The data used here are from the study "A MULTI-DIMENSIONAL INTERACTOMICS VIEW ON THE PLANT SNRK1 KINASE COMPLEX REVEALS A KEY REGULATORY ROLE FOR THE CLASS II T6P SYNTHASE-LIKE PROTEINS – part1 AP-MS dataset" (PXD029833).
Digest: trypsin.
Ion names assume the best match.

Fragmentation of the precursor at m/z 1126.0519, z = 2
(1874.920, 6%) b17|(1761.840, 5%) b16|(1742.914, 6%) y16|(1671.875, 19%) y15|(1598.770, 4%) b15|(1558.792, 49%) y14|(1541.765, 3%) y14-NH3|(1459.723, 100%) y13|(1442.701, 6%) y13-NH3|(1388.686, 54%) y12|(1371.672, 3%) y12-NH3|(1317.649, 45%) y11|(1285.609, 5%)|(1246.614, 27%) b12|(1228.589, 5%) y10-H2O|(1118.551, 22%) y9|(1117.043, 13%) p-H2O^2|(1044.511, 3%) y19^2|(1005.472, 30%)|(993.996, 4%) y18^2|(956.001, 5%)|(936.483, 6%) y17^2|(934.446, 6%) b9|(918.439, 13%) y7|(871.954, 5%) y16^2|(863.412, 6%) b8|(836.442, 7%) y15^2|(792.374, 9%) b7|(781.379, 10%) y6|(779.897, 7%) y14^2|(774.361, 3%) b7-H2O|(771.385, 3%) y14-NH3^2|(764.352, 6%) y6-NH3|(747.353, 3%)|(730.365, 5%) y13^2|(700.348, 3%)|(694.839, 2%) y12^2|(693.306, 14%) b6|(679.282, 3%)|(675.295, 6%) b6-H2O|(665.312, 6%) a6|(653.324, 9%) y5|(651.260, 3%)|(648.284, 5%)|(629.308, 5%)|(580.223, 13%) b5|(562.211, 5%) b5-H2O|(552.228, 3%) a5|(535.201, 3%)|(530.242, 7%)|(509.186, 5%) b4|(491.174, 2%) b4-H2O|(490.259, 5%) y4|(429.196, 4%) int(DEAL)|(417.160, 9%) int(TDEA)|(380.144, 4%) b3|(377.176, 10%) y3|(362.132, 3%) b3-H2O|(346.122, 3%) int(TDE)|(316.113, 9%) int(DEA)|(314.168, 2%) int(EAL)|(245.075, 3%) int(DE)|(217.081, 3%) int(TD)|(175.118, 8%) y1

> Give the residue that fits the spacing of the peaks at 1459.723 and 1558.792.
Peak-to-peak difference 99.069; matches valine (V), residue mass 99.068.

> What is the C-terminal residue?
Arginine (R).

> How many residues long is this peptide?
The peptide is 20 residues long.

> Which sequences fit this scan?
YTDEALVAAAQLSHQYISDR
Conf.: 99%

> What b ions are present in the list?
b3, b4, b5, b6, b7, b8, b9, b12, b15, b16 and b17.

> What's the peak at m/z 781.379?
m/z 781.379 is y6: the last 6 residues (QYISDR), charge 1+.